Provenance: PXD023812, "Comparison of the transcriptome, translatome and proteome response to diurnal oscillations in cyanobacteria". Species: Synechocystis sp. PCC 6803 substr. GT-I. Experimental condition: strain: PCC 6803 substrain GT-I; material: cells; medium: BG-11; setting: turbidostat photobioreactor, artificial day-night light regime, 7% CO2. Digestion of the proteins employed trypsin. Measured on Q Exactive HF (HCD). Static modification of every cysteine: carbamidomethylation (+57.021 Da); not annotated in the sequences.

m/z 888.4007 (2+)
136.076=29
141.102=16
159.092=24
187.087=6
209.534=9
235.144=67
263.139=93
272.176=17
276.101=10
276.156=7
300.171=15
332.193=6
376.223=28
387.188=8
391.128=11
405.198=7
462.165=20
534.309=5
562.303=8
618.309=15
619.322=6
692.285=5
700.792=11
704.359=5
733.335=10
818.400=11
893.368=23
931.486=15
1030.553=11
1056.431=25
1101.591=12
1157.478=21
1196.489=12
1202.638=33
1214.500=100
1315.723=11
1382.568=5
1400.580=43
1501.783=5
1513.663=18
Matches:
* YVLWGTYCDNVEEK (0.99)
Formula: C80H114N18O26S
Monoisotopic mass: 1774.7872 Da
Mass error: -0.2 ppm
Cleavages seen: 10 of 13
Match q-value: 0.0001
Protein: Ssl2595 protein (ssl2595, P73587)
Residues: 4-17
Organism: Synechocystis sp.
Precursor neutral mass: 1774.787 Da
Order not fixed by the main ion series: Y1-V2, N10-V11, E13-K14
Assigned peaks:
136.076  imm(Y)
159.092  imm(W)
235.144  a(2)+
263.139  b(2)+
272.176  internal-LW-CO
276.156  y(2)+
300.171  internal-LW
376.223  b(3)+
387.188  y(3)-H2O+
405.198  y(3)+
534.309  a(4)+
562.303  b(4)+
618.309  y(5)+
619.322  b(5)+
692.285  y(11)-NH3++
700.792  y(11)++
733.335  y(6)+
893.368  y(7)+
1056.431  y(8)+
1157.478  y(9)+
1196.489  y(10)-H2O+
1214.500  y(10)+
1382.568  y(11)-H2O+
1400.580  y(11)+
1513.663  y(12)+
Probably co-isolated: M(ox)QDAITAVINSADVQGK/2 at m/z 888.94, with b(2)+ 276.101, y(3)+ 332.193, b(3)+ 391.128, b(4)+ 462.165, y(7)+ 704.359, y(8)+ 818.400, y(9)+ 931.486, y(10)+ 1030.553, y(11)+ 1101.591, y(12)+ 1202.638, y(13)+ 1315.723, y(15)+ 1501.783